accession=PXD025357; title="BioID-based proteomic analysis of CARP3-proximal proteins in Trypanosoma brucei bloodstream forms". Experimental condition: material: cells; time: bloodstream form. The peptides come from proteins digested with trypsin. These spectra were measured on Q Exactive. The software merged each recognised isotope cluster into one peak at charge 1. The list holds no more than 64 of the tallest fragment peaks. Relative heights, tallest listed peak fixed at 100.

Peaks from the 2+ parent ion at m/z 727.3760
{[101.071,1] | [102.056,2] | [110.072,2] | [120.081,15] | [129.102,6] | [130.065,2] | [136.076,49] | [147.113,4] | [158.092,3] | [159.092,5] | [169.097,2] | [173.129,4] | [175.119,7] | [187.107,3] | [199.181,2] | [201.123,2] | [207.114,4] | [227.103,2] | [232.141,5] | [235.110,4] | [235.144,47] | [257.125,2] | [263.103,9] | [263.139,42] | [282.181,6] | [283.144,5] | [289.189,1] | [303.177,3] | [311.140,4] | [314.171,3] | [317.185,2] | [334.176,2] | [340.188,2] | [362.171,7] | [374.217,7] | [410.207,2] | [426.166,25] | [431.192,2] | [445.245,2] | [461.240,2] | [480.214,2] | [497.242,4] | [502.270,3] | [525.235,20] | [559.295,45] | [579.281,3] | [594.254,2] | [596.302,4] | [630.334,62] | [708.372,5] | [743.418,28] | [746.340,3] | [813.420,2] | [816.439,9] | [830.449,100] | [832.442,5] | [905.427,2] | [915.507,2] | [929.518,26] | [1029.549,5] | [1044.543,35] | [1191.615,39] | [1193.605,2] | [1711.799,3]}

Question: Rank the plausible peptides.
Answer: VYFDVSIAGQAAGR (almost certain)

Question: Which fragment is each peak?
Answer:
  101.071 imm. Q
  120.081 imm. F
  136.076 imm. Y
  158.092 y1-NH3
  169.097 int(VS-H2O)
  173.129 int(SI-CO)
  175.119 y1
  187.107 int(VS)
  201.123 int(SI)
  232.141 y2
  235.110 int(FD-CO)
  235.144 a2
  257.125 int(AGQ)
  263.103 int(FD)
  263.139 b2
  283.144 int(YF-CO)
  303.177 y3
  311.140 int(YF)
  362.171 int(FDV)
  374.217 y4
  410.207 b3
  426.166 int(YFD)
  497.242 a4
  502.270 y5
  525.235 b4
  559.295 y6
  630.334 y7
  743.418 y8
  813.420 y9-NH3
  830.449 y9
  929.518 y10
  1044.543 y11
  1191.615 y12

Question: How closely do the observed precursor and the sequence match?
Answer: By calculation the m/z is 727.3753, which means an error of +0.9 ppm.

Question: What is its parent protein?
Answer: Peptidyl-prolyl cis-trans isomerase (Tb11.03.0250, Q387G2), residues 16 to 29.

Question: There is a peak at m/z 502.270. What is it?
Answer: The peak at m/z 502.270 is assigned to y5, which represents the last 5 residues (QAAGR), charge 1+.